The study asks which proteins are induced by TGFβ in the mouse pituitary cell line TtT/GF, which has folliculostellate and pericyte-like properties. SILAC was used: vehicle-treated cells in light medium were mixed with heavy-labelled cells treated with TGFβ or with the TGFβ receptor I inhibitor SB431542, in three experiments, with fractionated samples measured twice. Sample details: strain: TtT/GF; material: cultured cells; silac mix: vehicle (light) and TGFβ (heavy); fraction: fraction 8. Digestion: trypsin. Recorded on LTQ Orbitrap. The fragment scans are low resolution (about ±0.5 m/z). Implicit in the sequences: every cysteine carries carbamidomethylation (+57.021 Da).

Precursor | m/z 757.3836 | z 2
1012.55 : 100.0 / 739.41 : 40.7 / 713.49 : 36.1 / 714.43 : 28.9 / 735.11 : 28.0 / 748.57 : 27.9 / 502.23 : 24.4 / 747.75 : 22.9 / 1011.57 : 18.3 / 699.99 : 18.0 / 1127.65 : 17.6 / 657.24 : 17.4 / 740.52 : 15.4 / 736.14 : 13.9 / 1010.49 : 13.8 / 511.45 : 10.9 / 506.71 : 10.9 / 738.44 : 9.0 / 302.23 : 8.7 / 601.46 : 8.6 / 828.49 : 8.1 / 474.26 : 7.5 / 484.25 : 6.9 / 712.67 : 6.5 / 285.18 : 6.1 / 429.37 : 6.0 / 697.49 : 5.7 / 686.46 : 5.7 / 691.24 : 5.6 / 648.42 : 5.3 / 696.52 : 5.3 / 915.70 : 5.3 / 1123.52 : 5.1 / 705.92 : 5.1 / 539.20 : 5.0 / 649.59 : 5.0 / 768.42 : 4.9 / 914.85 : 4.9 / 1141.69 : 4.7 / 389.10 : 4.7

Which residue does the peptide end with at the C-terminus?
That is lysine (K).

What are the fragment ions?
y8 at 828.49; y10 +PS at 1012.55; y10++ at 506.71; y11 +D at 1127.65; y12++ +W at 657.24; b4 at 502.23; b6 +PS at 686.46; b11 at 1141.69; y12-H2O++ at 648.42; b4-H2O at 484.25; b11-H2O at 1123.52; p-H2O++ at 748.57

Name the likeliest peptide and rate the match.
{"LSWDPSPSAVTGYK[Label:13C(6)]": "99%"}

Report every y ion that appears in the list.
y8, y10, y11 and y12.